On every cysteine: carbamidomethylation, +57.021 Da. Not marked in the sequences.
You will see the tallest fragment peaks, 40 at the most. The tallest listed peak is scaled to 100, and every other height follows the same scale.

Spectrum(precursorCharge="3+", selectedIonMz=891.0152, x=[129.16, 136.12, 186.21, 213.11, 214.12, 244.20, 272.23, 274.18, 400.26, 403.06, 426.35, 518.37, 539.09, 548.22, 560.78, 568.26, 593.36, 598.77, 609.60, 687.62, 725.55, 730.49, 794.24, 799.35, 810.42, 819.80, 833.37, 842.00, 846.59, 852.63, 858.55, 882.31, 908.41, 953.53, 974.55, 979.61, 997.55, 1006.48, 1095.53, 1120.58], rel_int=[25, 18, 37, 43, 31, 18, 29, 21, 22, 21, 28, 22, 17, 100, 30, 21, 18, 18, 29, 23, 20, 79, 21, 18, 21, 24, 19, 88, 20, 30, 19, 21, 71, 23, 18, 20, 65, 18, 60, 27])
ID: SRS(+79.97)LS(+79.97)NSNPDISGTPTS(+79.97)PDDEVR
Estimated probability: 50%
Other candidates: SRS(+79.97)LSNS(+79.97)NPDISGTPTS(+79.97)PDDEVR, probability 20%; S(+79.97)RSLS(+79.97)NSNPDISGTPTS(+79.97)PDDEVR, probability 10%; SRSLS(+79.97)NS(+79.97)NPDISGTPTS(+79.97)PDDEVR, probability 10%
Organism: Homo sapiens
Observed mass: 2670.024 Da
What each peak is for the leading candidate: 244.20 (b2), 274.18 (y2), 400.26 (y7-H3PO4 2+), 403.06 (y3 or b6 2+), 426.35 (b4-H3PO4), 518.37 (y4), 548.22 (y9 2+), 560.78 (b10-H3PO4 2+), 593.36 (b5-H3PO4), 598.77 (y10 2+), 730.49 (y6), 799.35 (y7-H3PO4), 833.37 (y15 2+), 858.55 (p-H3PO4 3+), 908.41 (b8-H3PO4), 997.55 (y9-H3PO4), 1006.48 (b8), 1095.53 (y9), 1120.58 (b10-H3PO4)

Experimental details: Species of origin: Homo sapiens. Experimental condition: material: fresh frozen brain tissue; clinical group: glioblastoma multiforme. Acquired on Orbitrap Fusion Lumos. Fragment tolerance: 0.5 m/z.